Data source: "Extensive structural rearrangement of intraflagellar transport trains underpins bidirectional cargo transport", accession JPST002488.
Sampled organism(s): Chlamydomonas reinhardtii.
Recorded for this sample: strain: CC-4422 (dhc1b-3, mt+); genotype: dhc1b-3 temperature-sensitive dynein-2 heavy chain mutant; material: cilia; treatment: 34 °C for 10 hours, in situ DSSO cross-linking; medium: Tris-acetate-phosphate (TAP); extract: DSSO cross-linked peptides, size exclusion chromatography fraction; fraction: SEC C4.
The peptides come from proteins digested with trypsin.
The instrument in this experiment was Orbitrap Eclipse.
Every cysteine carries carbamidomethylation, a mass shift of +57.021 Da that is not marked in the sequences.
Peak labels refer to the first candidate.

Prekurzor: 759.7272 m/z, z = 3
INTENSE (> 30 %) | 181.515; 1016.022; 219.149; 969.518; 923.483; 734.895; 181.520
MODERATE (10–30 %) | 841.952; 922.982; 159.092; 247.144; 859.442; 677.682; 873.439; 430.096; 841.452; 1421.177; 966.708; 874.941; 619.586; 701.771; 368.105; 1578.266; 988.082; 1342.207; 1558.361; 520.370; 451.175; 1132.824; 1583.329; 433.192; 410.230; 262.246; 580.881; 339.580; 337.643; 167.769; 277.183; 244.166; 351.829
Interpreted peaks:
- 1016.02: y17^2
- 219.15: a2
- 969.52: y9
- 923.48: y16^2 13C
- 734.90: y13^2
- 841.95: y15^2 13C
- 922.98: y16^2
- 159.09: immonium W
- 247.14: b2
- 677.68: y17^3
- 841.45: y15^2
Potential peptides:
1) VFWYNVLEEKPVAELMGPR [very likely]
Theoretical neutral mass: 2276.1664 Da | Error: -2.9 ppm | Explained intensity: 44% | Cleavages seen: 5 of 18 | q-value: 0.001 | Protein match: Uncharacterized protein (CHLRE_01g029350v5, A0A2K3E6N2) | Location: 532-550 | Organism: Chlamydomonas reinhardtii | Observed mass: 2276.160 Da | Order taken from the database: V1-F2, N5-V6, L7-K10, P11-R19